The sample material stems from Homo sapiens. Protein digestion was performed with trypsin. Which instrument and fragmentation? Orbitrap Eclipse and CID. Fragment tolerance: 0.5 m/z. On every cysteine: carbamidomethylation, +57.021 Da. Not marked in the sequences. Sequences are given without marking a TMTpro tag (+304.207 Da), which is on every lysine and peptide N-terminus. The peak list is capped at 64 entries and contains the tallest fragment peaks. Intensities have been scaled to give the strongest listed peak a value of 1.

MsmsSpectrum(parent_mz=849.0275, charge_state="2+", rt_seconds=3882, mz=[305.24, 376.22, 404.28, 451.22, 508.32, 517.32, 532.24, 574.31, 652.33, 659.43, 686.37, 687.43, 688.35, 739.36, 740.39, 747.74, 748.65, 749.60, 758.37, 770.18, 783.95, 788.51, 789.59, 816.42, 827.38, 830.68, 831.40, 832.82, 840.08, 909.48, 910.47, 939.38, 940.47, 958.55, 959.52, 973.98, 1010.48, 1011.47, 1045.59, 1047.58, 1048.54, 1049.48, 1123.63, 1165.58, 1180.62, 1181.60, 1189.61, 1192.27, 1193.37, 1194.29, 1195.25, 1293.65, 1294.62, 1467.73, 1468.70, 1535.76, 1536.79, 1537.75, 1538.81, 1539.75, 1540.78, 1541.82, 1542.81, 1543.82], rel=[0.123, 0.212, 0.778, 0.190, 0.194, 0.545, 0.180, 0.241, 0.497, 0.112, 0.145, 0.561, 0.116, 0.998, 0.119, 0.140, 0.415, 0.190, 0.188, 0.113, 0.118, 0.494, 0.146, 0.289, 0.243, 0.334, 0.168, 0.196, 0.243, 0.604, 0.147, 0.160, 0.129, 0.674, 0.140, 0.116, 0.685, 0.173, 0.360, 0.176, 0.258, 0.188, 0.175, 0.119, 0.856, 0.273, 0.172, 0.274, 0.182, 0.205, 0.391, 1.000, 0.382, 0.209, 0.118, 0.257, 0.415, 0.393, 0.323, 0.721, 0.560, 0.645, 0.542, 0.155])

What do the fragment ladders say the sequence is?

Precursor record: m/z 849.0275 | charge 2+ | neutral mass 1696.040 Da.

With water plus a proton (19.018) as the starting point, the y ladder from the C-terminus reads:
y1 451.22: +432.20 = K(+304.21)
y2 508.32: +57.10 = G
y4 652.33: +144.01 = possibly G + S (order not shown)
y5 739.36: +87.03 = S
y7 909.48: +170.12 = possibly A + V, or G + L/I (order not shown)
y8 1010.48: +101.00 = T
y9 1123.63: +113.15 = L/I
y10 1180.62: +56.99 = G
y11 1293.65: +113.03 = L/I
Beyond the last y ion, up to the whole peptide (MH+): 403.40 = V with the terminal +304.21

Beginning at a proton (1.007), read the b ions from the N-terminus:
b1 404.28: +403.27 = V with the terminal +304.21
b2 517.32: +113.04 = L/I
b3 574.31: +56.99 = G
b4 687.43: +113.12 = L/I
b5 788.51: +101.08 = T
b7 958.55: +170.04 = possibly A + V, or G + L/I (order not shown)
b8 1045.59: +87.04 = S
b10 1189.61: +144.02 = possibly G + S (order not shown)
From the final b ion to the whole peptide (MH+ minus water): 489.43 = possibly G + K(+304.21) (order not shown)

Sequence with mass gaps: VLGLT<170.04>S<144.02>GK. Mass does not tell L from I, so L stands for either.

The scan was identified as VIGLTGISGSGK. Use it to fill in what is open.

170.04: GI, 170.106 by calculation
144.02: GS, 144.053 by calculation
The whole peptide comes to 1696.038 Da, against 1696.040 measured.

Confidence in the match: near certain, 99%
Assigned peaks: 376.22 -> a1, 404.28 -> b1, 451.22 -> y1, 508.32 -> y2, 517.32 -> b2, 574.31 -> b3, 652.33 -> y4, 659.43 -> a4, 687.43 -> b4, 688.35 -> b4 13C, 739.36 -> y5, 740.39 -> y5 13C, 788.51 -> b5, 789.59 -> b5 13C, 827.38 -> b6-18, 840.08 -> parent-18^2, 909.48 -> y7, 910.47 -> y7 13C, 958.55 -> b7, 959.52 -> b7 13C, 1010.48 -> y8, 1011.47 -> y8 13C, 1045.59 -> b8, 1123.63 -> y9, 1180.62 -> y10, 1181.60 -> y10 13C, 1189.61 -> b10, 1293.65 -> y11, 1294.62 -> y11 13C